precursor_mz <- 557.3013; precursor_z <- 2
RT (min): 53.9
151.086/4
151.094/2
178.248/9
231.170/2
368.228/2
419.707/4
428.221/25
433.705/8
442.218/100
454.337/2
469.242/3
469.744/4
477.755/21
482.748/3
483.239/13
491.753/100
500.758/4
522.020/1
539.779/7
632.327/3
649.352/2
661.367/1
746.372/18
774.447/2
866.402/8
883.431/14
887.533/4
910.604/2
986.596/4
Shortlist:
1) RAAFWNHVL	high
Modified residues: none; Molecular formula: C53H76N16O11; Calculated mass: 1112.5879 Da; Error: +0.1 ppm; Protein: Molybdate-anion transporter (MFSD5, Q6N075); Location: 173-181; Precursor neutral mass: 1112.588 Da; Residues whose order the peaks leave open: R1-W5
Identified fragments: [(231.170, "y2 +VL"), (368.228, "y3 +H"), (632.327, "b5"), (746.372, "b6 +N"), (883.431, "b7 +H"), (442.218, "b7 2+"), (491.753, "b8 2+ +V"), (866.402, "b7-NH3"), (433.705, "b7-NH3 2+"), (482.748, "b8-H2O 2+"), (483.239, "b8-NH3 2+")]

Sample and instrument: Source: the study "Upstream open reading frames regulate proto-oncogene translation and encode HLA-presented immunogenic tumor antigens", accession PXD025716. Derived from Homo sapiens. Sample conditions: material: CD34-enriched hematopoietic progenitor cells from mobilized blood; clinical group: benign (no hematological malignancy); extract: HLA class I peptides (W6/32 immunoaffinity); method: nano-LC-MS/MS, Orbitrap Fusion Lumos, CID, positive. The experiment did not involve protease digestion of the sample. Precursor fragmentation: CID.